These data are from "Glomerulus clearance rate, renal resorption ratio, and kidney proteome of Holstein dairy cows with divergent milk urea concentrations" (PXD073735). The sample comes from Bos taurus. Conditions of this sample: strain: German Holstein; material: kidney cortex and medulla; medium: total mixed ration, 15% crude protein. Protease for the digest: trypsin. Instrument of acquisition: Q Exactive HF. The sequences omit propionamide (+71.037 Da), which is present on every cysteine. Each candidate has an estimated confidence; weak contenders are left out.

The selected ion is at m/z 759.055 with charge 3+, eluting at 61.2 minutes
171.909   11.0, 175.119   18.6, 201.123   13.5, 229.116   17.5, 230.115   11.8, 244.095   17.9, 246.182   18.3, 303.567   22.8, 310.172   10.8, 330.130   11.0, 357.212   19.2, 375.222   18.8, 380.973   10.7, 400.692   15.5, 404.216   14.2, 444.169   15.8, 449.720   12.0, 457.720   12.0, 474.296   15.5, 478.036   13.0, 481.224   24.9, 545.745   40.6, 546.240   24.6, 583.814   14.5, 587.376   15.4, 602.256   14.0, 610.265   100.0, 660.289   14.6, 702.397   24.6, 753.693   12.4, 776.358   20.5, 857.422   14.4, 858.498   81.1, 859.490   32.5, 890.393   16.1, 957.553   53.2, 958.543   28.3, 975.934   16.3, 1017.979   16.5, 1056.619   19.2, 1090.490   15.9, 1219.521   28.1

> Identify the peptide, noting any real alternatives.
NGEKM(+15.99)SINAEEVVVGDLVEVK, firm, 98%

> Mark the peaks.
  246.182 y(2)
  375.222 y(3)
  474.296 y(4)
  587.376 y(5)
  702.397 y(6)
  858.498 y(8)
  957.553 y(9)
  1056.619 y(10)
  776.358 b(7)
  890.393 b(8)
  481.224 b(9)^2
  1090.490 b(10)
  545.745 b(10)^2
  1219.521 b(11)
  610.265 b(11)^2
  357.212 y(3)-18
  201.123 internal SI
  229.116 internal EV
  330.130 internal AEE
  444.169 internal NAEE

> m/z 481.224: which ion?
The peak at m/z 481.224 is b(9)^2: the first 9 residues (NGEKMSINA), charge 2+.